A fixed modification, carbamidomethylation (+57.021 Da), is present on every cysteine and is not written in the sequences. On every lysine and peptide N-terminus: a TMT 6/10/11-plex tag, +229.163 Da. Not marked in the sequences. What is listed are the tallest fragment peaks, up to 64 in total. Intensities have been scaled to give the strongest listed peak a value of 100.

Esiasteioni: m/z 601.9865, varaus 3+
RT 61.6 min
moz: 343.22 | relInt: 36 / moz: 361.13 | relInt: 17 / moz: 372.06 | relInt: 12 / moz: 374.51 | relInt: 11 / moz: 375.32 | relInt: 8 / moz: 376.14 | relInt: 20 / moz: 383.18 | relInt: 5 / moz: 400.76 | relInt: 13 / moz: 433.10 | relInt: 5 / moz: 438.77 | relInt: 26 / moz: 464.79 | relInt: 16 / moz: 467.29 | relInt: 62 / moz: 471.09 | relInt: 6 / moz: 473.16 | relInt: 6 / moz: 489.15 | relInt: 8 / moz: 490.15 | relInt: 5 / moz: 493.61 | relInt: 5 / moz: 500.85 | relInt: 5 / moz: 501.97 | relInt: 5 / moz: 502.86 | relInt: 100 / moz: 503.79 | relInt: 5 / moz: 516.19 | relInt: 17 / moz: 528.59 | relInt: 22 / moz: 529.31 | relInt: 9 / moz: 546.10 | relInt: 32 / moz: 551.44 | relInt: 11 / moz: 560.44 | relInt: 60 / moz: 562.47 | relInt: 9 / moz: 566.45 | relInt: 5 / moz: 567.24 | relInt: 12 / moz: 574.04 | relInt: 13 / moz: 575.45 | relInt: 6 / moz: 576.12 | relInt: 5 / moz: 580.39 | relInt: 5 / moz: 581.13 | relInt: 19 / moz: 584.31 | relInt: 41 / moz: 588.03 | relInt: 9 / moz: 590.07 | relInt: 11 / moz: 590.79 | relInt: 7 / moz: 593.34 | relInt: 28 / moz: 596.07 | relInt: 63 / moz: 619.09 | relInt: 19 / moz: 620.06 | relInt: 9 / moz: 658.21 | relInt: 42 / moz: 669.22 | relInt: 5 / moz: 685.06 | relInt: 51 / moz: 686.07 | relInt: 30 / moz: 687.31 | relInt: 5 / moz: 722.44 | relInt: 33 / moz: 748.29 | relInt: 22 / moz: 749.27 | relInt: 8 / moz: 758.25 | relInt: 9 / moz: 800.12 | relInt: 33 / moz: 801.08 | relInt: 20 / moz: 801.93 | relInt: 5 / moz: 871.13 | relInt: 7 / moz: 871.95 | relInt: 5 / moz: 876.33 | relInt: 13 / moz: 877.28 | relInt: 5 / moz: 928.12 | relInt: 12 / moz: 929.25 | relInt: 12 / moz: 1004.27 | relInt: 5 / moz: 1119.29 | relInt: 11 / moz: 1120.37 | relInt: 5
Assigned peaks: y6²⁺ at 343.22, y3 at 361.13, y7²⁺ at 400.76, b5²⁺ at 438.77, y9²⁺ at 464.79, b6²⁺ at 467.29, b7-H2O²⁺ at 493.61, b7²⁺ at 502.86, y10²⁺ at 528.59, b8²⁺ at 560.44, y5 at 588.03, y11²⁺ at 593.34, precursor-H2O³⁺ at 596.07, b3 at 619.09, b3 M+1 at 620.06, y6 at 685.06, b11²⁺ at 722.44, b4 at 748.29, b4 M+1 at 749.27, b12²⁺ at 758.25, y7 at 800.12, y7 M+1 at 801.08, y8 at 871.13, b5 at 876.33, b5 M+1 at 877.28, y9 at 928.12, b7 at 1004.27, b8 at 1119.29, b8 M+1 at 1120.37
Top candidate: YLLEQGADPNIADR
How sure: 99%
Other candidates: -
Mods: only the fixed ones
Molecular formula: C76[13C]4H127N20[15N]O26
Monoisotopic mass: 1802.9366 Da
Precursor error: +0.6 ppm
Bonds covered: 9 of 13
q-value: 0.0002
Source protein: Ankyrin repeat domain 34A (Ankrd34a, B2RW11)
Location: 62-75
Stretches of unproven order: Y1-L3, N10-I11, D13-R14

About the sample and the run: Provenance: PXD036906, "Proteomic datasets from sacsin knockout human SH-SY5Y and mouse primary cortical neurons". Sample organism: Mus musculus. Protease used: trypsin. Fragmentation = CID. Fragment tolerance: 0.5 m/z.